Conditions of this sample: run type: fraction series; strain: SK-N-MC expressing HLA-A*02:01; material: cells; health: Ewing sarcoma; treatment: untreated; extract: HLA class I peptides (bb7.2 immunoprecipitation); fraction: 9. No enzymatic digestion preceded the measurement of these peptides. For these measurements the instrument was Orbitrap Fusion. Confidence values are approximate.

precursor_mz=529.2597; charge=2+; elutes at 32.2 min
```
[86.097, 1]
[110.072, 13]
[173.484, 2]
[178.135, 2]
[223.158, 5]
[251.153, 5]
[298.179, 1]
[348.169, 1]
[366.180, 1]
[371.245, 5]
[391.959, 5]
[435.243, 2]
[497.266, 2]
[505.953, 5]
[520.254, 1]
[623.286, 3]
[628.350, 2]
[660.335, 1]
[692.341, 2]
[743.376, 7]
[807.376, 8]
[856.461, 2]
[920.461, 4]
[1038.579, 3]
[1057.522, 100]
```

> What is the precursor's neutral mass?
Using (m/z − 1.00728) × 2, the mass is 1056.505 Da.

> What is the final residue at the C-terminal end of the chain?
Residue: methionine (M).

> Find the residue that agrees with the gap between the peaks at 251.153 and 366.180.
The distance between the peaks is 115.027, which fits the residue mass of aspartate (D), 115.027.

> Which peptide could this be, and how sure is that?
1. HLDAADLRM[Oxidation] (0.99)

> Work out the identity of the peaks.
* 435.243 = y3
* 692.341 = y6
* 807.376 = y7
* 920.461 = y8
* 251.153 = b2
* 366.180 = b3
* 623.286 = b6
* 371.245 = y3-CH4SO
* 628.350 = y6-CH4SO
* 743.376 = y7-CH4SO
* 856.461 = y8-CH4SO
* 348.169 = b3-H2O
* 223.158 = a2
* 497.266 = precursor-CH4SO 2+
* 520.254 = precursor-H2O 2+
* 1057.522 = precursor
* 86.097 = imm(L/I)
* 110.072 = imm(H)

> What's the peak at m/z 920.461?
The ion y8 accounts for m/z 920.461: the last 8 residues (LDAADLRM), charge 1+.

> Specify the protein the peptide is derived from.
Neurogenic locus notch homolog protein 1 (NOTCH1, P46531), residues 1847 to 1855.

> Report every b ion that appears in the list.
b2, b3 and b6.

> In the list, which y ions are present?
y3, y6, y7 and y8.